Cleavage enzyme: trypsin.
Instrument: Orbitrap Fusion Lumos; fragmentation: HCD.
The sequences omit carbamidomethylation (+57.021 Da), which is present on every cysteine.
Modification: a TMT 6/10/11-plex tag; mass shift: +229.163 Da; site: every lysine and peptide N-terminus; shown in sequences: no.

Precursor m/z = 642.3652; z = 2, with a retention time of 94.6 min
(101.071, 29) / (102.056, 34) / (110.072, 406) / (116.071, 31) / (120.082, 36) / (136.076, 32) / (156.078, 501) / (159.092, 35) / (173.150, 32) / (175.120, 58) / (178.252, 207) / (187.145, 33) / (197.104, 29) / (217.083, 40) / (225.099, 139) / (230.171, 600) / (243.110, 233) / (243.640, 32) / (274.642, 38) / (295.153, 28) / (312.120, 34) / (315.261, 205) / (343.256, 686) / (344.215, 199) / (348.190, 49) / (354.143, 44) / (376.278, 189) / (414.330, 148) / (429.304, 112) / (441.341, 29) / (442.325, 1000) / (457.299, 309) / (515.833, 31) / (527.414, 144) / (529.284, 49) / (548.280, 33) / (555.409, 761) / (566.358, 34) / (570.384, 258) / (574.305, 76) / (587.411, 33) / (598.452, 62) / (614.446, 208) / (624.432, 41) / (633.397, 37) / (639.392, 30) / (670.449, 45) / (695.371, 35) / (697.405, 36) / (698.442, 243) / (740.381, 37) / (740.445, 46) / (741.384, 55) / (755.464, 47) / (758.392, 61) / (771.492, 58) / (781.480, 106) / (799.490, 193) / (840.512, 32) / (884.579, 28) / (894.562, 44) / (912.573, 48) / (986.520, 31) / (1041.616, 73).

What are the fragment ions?
156.078: y1+ +H | 243.110: y2+ +S | 344.215: b1+ +N | 457.299: b2+ +I | 570.384: b3+ +L | 698.442: b4+ +Q | 799.490: b5+ +T | 912.573: b6+ +L | 1041.616: b7+ +E | 225.099: y2-H2O+ | 354.143: y3-H2O+ | 781.480: b5-H2O+ | 894.562: b6-H2O+ | 429.304: a2+ | 670.449: a4+ | 771.492: a5+ | 884.579: a6+ | 101.071: Imm-Q | 102.056: Imm-E | 110.072: Imm-H | 230.171: cleaved tag

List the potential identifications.
NILQTLESH
Certainty: secure

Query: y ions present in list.
y1 and y2.

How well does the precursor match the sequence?
Compared with the calculated m/z (642.3615), the error amounts to +5.8 ppm.